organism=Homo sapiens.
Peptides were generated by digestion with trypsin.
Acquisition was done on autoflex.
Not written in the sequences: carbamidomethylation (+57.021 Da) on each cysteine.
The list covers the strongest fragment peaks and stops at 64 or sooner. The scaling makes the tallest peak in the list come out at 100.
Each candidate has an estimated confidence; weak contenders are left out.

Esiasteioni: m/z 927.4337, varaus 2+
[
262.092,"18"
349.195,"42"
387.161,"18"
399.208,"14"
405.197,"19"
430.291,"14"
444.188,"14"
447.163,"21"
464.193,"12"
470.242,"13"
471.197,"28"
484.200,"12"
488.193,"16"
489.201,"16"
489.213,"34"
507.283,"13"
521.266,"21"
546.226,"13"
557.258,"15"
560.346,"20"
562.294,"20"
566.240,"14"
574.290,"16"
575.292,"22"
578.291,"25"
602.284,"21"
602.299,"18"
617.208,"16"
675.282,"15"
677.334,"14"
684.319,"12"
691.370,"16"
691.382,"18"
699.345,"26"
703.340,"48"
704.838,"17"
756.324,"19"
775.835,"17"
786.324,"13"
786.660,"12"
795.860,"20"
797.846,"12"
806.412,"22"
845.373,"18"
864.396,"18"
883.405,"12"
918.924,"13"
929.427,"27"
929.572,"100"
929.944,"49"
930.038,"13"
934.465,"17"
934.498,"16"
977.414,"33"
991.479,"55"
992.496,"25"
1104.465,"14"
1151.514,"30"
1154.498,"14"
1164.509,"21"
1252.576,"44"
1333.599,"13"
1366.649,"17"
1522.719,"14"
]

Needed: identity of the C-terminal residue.
It is lysine (K).

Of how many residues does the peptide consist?
It contains 19 residues.

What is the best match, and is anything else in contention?
GAICSLTCGGADIGTAMAK
Assignment confidence: very strong

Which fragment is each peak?
y3 = 349.195, y5 = 521.266, y6 = 578.291, y7 = 691.382, y8 = 806.412, y10 = 934.465, y11 = 991.479, y12 = 1151.514, y13 = 1252.576, b5 = 489.213, b6 = 602.299, b7 = 703.340, b10 = 977.414, b14 = 1333.599, y16-H2O^2 = 797.846, b5-H2O = 471.197, b8-H2O = 845.373, precursor-NH3^2 = 918.924

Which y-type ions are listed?
y3, y5, y6, y7, y8, y10, y11, y12 and y13.